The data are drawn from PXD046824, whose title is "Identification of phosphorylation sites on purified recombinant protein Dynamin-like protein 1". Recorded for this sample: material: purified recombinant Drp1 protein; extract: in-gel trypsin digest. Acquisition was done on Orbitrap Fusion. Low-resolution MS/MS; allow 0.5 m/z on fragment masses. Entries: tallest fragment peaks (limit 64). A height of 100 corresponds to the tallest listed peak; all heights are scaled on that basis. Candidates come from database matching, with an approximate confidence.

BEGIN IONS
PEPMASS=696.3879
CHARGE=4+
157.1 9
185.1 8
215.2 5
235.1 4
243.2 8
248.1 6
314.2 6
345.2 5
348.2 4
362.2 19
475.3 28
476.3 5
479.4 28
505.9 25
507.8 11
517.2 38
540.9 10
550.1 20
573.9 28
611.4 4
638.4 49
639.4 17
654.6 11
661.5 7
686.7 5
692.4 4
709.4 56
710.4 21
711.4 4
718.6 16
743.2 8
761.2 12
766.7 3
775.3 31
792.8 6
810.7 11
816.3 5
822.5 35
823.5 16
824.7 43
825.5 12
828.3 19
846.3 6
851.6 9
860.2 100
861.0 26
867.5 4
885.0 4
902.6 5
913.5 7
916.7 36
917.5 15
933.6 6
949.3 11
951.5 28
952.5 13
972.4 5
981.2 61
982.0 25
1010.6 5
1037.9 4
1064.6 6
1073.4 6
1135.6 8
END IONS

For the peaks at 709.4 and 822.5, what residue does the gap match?
Measured gap 113.1 versus residue mass 113.1: a match to leucine or isoleucine (L/I).

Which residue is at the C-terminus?
K, that is, lysine.

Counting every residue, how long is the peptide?
A total of 24 residues.

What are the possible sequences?
1) KRLPVTNEM(ox)VHNLVAIELAYINTK	secure

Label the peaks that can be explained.
362.2 -> y3+; 475.3 -> y4+; 638.4 -> y5+; 709.4 -> y6+; 822.5 -> y7+; 951.5 -> y8+; 1064.6 -> y9+; 1135.6 -> y10+; 348.2 -> b6++; 661.5 -> b11++; 718.6 -> b12++; 479.4 -> b12+++; 775.3 -> b13++; 517.2 -> b13+++; 824.7 -> b14++; 550.1 -> b14+++; 860.2 -> b15++; 573.9 -> b15+++; 916.7 -> b16++; 981.2 -> b17++; 654.6 -> b17+++; 1037.9 -> b18++; 1073.4 -> b19++; 345.2 -> y3-NH3+; 933.6 -> y8-H2O+; 639.4 -> y5+ 13C; 710.4 -> y6+ 13C; 823.5 -> y7+ 13C; 952.5 -> y8+ 13C